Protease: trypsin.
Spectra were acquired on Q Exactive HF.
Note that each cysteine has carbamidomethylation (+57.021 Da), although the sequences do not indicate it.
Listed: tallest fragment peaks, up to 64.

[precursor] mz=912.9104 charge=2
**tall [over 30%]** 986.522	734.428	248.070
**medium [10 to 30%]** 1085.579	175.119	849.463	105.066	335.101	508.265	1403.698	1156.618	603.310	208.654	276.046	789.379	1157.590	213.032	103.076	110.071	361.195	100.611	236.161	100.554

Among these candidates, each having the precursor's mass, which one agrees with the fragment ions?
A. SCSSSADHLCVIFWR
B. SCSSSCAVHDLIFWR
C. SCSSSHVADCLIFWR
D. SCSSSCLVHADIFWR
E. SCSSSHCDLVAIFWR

It is B, SCSSSCAVHDLIFWR.

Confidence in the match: secure, 99%
Peak labels: H immonium at 110.071 | y(1) at 175.119 | b(2) at 248.070 | b(3) at 335.101 | y(2) at 361.195 | y(3) at 508.265 | y(5) at 734.428 | y(13)^2+ at 789.379 | y(6) at 849.463 | y(7) at 986.522 | y(8) at 1085.579 | y(9) at 1156.618 | y(11) at 1403.698